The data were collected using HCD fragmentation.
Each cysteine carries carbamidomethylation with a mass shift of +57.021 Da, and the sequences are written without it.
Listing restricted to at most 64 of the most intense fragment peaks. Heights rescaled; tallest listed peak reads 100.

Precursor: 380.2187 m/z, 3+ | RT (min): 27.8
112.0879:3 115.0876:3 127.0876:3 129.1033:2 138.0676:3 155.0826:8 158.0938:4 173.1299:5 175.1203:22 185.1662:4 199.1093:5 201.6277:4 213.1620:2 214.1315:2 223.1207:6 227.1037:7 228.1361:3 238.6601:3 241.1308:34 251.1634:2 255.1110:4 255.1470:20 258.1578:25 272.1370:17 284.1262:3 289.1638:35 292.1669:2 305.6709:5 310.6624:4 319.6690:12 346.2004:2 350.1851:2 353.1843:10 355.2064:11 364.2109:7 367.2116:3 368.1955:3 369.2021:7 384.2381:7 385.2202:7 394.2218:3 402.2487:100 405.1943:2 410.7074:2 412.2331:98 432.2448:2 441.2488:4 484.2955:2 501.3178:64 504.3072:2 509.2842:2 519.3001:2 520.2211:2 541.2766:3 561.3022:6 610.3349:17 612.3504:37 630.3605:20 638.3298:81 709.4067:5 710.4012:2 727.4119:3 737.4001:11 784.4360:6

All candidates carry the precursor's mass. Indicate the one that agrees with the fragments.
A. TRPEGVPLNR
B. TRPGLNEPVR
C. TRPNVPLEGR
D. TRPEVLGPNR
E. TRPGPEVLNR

Best fit: E

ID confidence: 99%
Annotation:
m/z 402.2487: y3
m/z 412.2331: b4
m/z 638.3298: b6
m/z 501.3178: y4
m/z 612.3504: y5-H2O
m/z 289.1638: y2
m/z 241.1308: b2-NH3
m/z 258.1578: b2
m/z 175.1203: y1
m/z 630.3605: y5
m/z 255.1470: b5++
m/z 610.3349: a6
m/z 272.1370: y2-NH3
m/z 319.6690: b6++
m/z 737.4001: b7
m/z 155.0826: PG internal
m/z 385.2202: y3-NH3
m/z 227.1037: PE internal
m/z 369.2021: b7++
m/z 384.2381: y3-H2O
m/z 364.2109: y6++
m/z 784.4360: y7
m/z 199.1093: PE-CO internal
m/z 709.4067: y6-H2O
m/z 185.1662: VL-CO internal
m/z 201.6277: y3++
m/z 441.2488: y8++
m/z 158.0938: y1-NH3
m/z 310.6624: b6-H2O++
m/z 228.1361: LN internal
m/z 112.0879: Imm-R-NH3
m/z 727.4119: y6
m/z 394.2218: b4-H2O
m/z 284.1262: GPE internal
m/z 127.0876: PG-CO internal
m/z 509.2842: b5
m/z 251.1634: y4++
m/z 213.1620: VL internal
m/z 432.2448: y8-H2O++
m/z 519.3001: y9++
m/z 484.2955: y4-NH3